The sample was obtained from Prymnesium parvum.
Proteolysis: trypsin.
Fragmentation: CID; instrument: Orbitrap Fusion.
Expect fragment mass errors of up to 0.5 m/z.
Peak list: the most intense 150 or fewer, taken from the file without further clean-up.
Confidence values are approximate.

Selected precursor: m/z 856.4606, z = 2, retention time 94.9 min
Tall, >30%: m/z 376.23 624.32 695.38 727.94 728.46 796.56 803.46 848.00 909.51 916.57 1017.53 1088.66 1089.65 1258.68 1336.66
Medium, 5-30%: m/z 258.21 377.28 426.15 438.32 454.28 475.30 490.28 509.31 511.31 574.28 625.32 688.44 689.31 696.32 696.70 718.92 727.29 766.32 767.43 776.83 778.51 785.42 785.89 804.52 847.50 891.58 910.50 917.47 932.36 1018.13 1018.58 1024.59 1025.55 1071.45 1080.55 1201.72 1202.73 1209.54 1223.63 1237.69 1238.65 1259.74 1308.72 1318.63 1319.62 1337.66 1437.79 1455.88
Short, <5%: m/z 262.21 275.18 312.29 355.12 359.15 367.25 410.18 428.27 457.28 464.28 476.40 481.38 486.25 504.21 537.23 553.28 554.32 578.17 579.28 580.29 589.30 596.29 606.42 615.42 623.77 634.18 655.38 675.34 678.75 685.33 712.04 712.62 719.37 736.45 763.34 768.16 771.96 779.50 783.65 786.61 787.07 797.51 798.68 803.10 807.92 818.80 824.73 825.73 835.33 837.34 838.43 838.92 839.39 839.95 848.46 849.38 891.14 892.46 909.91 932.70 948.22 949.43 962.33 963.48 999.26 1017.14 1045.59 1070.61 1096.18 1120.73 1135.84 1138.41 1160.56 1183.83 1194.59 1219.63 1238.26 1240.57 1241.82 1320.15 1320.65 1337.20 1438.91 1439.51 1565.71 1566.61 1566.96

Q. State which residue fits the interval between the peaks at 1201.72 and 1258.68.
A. The match is glycine (G): gap 56.96, residue mass 57.02.

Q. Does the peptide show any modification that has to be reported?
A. No modification to report.

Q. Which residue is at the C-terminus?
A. Lysine (K)

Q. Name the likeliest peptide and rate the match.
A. AADPVGLATLDNVVTQK, probability 99%

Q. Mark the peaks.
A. y2 at 275.18; b4 at 355.12; y3 at 376.23; y3 M+1 at 377.28; b5 at 454.28; y4-H2O at 457.28; y4 at 475.30; y4 M+1 at 476.40; b6 at 511.31; y5 at 574.28; b7-H2O at 606.42; b7 at 624.32; b7 M+1 at 625.32; y6 at 688.44; y6 M+1 at 689.31; b8 at 695.38; b8 M+1 at 696.32; y14-H2O^2 at 718.92; y14^2 at 727.94; b9-H2O at 778.51; b9-H2O M+1 at 779.50; y15^2 at 785.89; b9 at 796.56; b9 M+1 at 797.51; y7 at 803.46; y7 M+1 at 804.52; parent-H2O^2 at 847.50; b10-H2O at 891.58; b10-H2O M+1 at 892.46; b10 at 909.51; y8 at 916.57; y8 M+1 at 917.47; y9 at 1017.53; b11 at 1024.59; b11 M+1 at 1025.55; y10-H2O at 1070.61; y10 at 1088.66; y10 M+1 at 1089.65; y11 at 1201.72; y11 M+1 at 1202.73; b13-H2O at 1219.63; b13 at 1237.69; y12 at 1258.68; y12 M+1 at 1259.74; b14-H2O at 1318.63; b14 at 1336.66

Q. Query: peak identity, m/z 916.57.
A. What appears at m/z 916.57 is y8, namely the last 8 residues (LDNVVTQK), charge 1+.

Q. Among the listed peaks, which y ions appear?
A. y2, y3, y4, y5, y6, y7, y8, y9, y10, y11, y12, y14 and y15.

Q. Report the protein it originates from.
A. MGS-like domain-containing protein (AB1Y20_021362, A0AB34JLV3), residues 391 to 407.

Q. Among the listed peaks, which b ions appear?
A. b4, b5, b6, b7, b8, b9, b10, b11, b13 and b14.